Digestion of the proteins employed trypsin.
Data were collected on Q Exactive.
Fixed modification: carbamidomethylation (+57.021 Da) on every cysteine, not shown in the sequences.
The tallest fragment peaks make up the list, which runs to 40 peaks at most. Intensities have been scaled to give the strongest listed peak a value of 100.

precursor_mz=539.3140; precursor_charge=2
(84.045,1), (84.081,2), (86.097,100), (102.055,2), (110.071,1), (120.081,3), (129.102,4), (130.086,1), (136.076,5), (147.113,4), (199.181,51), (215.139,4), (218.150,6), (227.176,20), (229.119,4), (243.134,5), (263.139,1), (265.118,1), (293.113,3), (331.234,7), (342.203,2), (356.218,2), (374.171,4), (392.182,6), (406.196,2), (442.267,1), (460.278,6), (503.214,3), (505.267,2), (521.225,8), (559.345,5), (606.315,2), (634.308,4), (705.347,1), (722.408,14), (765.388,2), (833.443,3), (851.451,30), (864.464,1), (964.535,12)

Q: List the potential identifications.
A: ILEYVEIAK
Match probability: 99%

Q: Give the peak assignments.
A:
84.045	imm(E-H2O)
84.081	imm(K-NH3)
86.097	imm(L/I)
102.055	imm(E)
129.102	y1-H2O
130.086	y1-NH3
136.076	imm(Y)
147.113	y1
199.181	a2
215.139	int LE-CO
218.150	y2
227.176	b2
229.119	int VE
243.134	int LE
263.139	int YV
265.118	int EY-CO
293.113	int EY
331.234	y3
342.203	int VEI
356.218	b3
374.171	int EYV-H2O
392.182	int EYV
406.196	int LEY
442.267	y4-H2O
460.278	y4
505.267	int LEYV
521.225	int EYVE
559.345	y5
722.408	y6
833.443	y7-H2O
851.451	y7
964.535	y8

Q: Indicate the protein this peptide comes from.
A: Aldehyde dehydrogenase family protein (GPY51_05675, A0A6L9JKY3), residues 345 to 353.

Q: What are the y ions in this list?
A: y1, y2, y3, y4, y5, y6, y7 and y8.